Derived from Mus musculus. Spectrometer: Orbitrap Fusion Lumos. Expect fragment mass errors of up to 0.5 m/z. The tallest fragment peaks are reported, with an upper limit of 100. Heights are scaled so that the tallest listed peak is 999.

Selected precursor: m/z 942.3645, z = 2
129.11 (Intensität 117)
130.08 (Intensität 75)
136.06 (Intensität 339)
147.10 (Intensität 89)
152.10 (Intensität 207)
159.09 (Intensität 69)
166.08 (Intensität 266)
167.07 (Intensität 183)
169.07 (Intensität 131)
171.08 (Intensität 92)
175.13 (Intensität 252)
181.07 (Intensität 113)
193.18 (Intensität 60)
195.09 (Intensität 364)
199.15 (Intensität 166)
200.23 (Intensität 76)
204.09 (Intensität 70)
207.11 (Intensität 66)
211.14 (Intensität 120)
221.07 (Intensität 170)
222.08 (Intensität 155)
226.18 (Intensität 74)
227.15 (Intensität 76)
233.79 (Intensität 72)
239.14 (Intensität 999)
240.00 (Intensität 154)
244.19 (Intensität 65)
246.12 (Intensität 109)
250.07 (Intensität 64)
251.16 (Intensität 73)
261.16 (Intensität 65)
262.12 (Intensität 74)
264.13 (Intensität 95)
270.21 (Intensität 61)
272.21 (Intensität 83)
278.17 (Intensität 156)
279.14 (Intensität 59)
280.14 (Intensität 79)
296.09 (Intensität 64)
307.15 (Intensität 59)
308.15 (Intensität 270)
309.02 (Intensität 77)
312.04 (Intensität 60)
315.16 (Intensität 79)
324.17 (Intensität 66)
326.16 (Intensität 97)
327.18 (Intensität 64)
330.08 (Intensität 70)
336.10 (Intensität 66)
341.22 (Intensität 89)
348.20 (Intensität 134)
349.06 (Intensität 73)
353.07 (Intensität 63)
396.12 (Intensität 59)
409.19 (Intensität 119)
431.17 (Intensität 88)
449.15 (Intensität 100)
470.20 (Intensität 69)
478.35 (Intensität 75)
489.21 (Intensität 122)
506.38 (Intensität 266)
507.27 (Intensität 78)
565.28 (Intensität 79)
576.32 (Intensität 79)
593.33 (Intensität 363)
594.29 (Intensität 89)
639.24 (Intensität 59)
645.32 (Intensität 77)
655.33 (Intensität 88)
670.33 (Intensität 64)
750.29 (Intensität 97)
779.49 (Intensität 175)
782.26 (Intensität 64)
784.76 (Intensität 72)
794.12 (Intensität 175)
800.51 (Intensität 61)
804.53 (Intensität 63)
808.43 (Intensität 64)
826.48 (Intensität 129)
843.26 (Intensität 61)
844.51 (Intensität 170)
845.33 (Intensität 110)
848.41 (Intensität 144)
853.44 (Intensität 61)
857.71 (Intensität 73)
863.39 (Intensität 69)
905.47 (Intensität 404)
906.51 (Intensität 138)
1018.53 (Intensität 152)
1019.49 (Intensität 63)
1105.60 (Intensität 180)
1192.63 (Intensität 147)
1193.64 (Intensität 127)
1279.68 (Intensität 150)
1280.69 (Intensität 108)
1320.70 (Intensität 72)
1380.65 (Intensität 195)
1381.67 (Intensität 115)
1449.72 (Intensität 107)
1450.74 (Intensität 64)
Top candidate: THS(+79.97)TSSSIGS(+79.97)GESPFSR
Confidence in the match: 30%
Could also be: THSTS(+79.97)SSIGS(+79.97)GESPFSR (confidence 25%); THST(+79.97)SSSIGS(+79.97)GESPFSR (confidence 10%); THS(+79.97)TSSSIGSGES(+79.97)PFSR (confidence 10%); another sequence or form (confidence 25%)
Precursor neutral mass: 1882.714 Da
Assignments (best match): 175.13 -> y(1), 211.14 -> a(2), 221.07 -> b(2)-H2O, 239.14 -> b(2), 244.19 -> y(2)-H2O, 262.12 -> y(2), 308.15 -> b(3)-H3PO4, 409.19 -> y(3) or b(4)-H3PO4, 489.21 -> b(4)-H2O, 506.38 -> y(4), 507.27 -> b(4), 593.33 -> y(5), 594.29 -> b(5), 670.33 -> b(7)-H3PO4, 750.29 -> b(7)-H2O, 779.49 -> y(7), 848.41 -> y(8)-H3PO4, 853.44 -> a(8), 863.39 -> b(8)-H2O, 905.47 -> y(9)-H3PO4, 906.51 -> y(9)-H3PO4 iso1, 1018.53 -> y(10)-H3PO4, 1019.49 -> y(10)-H3PO4 iso1, 1105.60 -> y(11)-H3PO4, 1192.63 -> y(12)-H3PO4, 1193.64 -> y(12)-H3PO4 iso1, 1279.68 -> y(13)-H3PO4, 1280.69 -> y(13)-H3PO4 iso1, 1380.65 -> y(14)-H3PO4, 1381.67 -> y(14)-H3PO4 iso1